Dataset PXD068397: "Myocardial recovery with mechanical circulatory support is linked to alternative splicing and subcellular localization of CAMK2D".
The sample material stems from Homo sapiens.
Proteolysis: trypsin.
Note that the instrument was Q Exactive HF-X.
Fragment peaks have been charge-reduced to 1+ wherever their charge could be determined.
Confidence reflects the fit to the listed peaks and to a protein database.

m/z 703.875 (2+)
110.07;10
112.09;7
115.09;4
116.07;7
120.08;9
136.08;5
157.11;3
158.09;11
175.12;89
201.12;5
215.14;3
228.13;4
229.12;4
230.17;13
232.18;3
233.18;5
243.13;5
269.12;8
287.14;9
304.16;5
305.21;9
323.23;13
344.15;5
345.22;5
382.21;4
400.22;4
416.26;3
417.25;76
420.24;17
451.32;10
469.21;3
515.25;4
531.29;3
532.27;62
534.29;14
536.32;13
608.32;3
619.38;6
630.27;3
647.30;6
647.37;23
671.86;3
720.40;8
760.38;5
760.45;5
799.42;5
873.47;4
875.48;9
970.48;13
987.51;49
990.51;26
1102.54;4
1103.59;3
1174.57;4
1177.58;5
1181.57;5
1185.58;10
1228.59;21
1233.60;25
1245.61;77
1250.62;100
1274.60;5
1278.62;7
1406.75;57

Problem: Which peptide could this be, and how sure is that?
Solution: [+304.2071]-DNLLDDLQ[+0.9840]R (firm, 99%)

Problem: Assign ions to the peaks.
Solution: 175.12 (y1); 417.25 (y3); 532.27 (y4); 1406.75 (precursor); 987.51 (y8); 990.51 (b6); 647.37 (b3); 420.24 (b1); 534.29 (b2); 970.48 (y8-NH3); 158.09 (y1-NH3); 875.48 (b5); 287.14 (y2-NH3); 305.21 (intact tag); 112.09 (Imm-R-NH3); 619.38 (a3); 647.30 (y5); 760.38 (y6); 344.15 (internal LDD); 304.16 (y2); 760.45 (b4); 243.13 (internal LQ[+0.9840]); 201.12 (internal LD-CO); 400.22 (y3-NH3); 229.12 (internal LD); 515.25 (y4-NH3); 873.47 (y7); 228.13 (internal NL); 215.14 (internal LQ[+0.9840]-CO); 630.27 (y5-NH3); 157.11 (y1-H2O); 1103.59 (b7)

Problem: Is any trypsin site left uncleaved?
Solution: No site was missed.

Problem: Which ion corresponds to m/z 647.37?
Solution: The signal at m/z 647.37 is annotated b3: the first 3 residues (DNL), charge 1+.

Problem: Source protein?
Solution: Desmin (DES, P17661), residues 181 to 189.